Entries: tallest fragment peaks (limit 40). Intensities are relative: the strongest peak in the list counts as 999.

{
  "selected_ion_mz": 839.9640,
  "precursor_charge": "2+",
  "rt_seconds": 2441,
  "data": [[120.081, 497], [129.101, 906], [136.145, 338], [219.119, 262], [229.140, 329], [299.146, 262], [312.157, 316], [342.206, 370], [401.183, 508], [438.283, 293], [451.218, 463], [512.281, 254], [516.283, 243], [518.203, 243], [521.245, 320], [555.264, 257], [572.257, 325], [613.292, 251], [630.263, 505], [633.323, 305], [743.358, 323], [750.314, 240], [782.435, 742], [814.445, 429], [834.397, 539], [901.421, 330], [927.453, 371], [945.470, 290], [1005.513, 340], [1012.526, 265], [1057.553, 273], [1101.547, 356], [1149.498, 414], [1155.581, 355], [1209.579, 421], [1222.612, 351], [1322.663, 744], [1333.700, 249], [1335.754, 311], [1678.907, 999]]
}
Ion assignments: 342.206 (b3 +DLL) | 1005.513 (b9) | 1209.579 (b11 +GF) | 1322.663 (b12 +L) | 782.435 (b14²⁺ +KI) | 1678.907 (prec) | 120.081 (immonium F)
Proposed peptide: DLLFKDSADGFLKIP
How sure: probable
Molecular formula: C79H123N17O23; Calculated mass: 1677.8978 Da; Explained intensity: 26%; Taxon: Bos taurus; Neutral mass: 1677.913 Da

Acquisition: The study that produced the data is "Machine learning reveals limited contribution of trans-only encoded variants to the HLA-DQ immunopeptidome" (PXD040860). Taxon: Homo sapiens. The sample: run type: fraction series; strain: IHW09063; material: HLA-homozygous B lymphoblastoid cells; medium: RPMI with 15% fetal bovine serum and sodium pyruvate; extract: HLA-DQ-bound peptides (SPVL3 antibody affinity eluate); fraction: RP-HPLC fraction 25. The peptides under study were measured in the absence of a protease digestion step. Measurements were performed with TripleTOF 5600 as the instrument.